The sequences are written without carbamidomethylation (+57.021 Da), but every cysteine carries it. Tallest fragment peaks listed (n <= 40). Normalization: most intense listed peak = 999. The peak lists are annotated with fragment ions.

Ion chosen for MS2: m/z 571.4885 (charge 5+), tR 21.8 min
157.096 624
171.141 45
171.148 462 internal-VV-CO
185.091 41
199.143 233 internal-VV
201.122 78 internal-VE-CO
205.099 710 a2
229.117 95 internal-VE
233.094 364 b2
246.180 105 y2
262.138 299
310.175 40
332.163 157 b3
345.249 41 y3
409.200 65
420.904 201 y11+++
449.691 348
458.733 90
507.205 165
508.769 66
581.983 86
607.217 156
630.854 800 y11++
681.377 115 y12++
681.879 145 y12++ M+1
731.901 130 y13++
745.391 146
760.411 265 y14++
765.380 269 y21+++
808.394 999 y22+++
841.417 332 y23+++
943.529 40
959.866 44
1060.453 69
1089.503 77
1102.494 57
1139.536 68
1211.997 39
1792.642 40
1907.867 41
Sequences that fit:
#1 TMVVEDDRESTAGTTPERPHAEVVVK, 90%
Modifications: none
Chemical formula: C119H197N35O44S
Precursor mass error: +3.0 ppm
Cleavages seen: 10 of 25
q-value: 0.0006
Protein match: Ribosome hibernation promoting factor (hpf, A0QTK6)
Protein's organism: Mycolicibacterium smegmatis
Residues the ladder does not order: T1-M2, D6-A12, P16-V23, V25-K26

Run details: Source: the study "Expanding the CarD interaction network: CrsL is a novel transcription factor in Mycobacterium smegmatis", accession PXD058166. Organism: Mycolicibacterium smegmatis. Sample conditions: material: cells; genotype: ApeB-FLAG; treatment: anhydrotetracycline induction; dose: 10 ng/mL anhydrotetracycline; time: stationary phase (24 h); medium: Middlebrook 7H9 with 0.2% glycerol and 0.05% Tween 80; extract: anti-FLAG immunoprecipitation eluate. Cleavage enzyme: trypsin. Spectra were recorded on Orbitrap Fusion Lumos using HCD fragmentation.